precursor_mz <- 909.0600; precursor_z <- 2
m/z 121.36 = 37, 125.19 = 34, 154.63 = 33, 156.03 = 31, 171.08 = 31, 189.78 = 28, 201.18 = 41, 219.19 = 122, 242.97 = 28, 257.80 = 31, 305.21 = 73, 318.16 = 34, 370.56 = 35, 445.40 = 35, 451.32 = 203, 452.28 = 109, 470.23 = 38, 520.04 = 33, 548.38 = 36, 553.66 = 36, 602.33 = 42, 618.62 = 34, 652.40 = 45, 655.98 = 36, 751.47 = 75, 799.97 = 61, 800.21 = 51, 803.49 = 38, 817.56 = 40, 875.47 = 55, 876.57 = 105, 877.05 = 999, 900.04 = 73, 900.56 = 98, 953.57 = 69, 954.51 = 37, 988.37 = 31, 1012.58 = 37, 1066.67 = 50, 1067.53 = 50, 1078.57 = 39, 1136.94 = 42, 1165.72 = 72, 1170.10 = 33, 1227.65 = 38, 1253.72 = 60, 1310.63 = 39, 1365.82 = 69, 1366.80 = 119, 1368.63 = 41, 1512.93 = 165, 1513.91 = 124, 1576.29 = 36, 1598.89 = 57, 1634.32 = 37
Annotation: 451.32: y1, 953.57: y5, 1066.67: y6, 1165.72: y7, 1365.82: y9, 452.28: b1, 652.40: b3, 751.47: b4, 1253.72: b8, 1366.80: b9, 877.05: precursor-CH4SO++, 900.04: precursor-H2O++, 305.21: intact tag
Interpretation: (itraq8)-FTVVLEM(ox)LIK(itraq8)
Confidence: 99%
Mods: an iTRAQ 8-plex tag on the N-terminus, oxidation on M7 and an iTRAQ 8-plex tag on K10
Error: +3.4 ppm
Bond coverage: 6 of 9
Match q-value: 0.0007
Residues the ladder does not order: T2-V3, E6-L8

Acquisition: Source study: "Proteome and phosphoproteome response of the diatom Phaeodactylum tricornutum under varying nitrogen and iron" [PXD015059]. Species sampled: Phaeodactylum tricornutum. Trypsin digestion, iTRAQ 8-plex labelling, fractionation, IMAC phosphopeptide enrichment for phospho runs, LC-MS/MS on LTQ Orbitrap Velos or Velos Pro. The sample: material: cells. The protein sample was treated with trypsin for digestion. The instrument was LTQ Orbitrap Velos.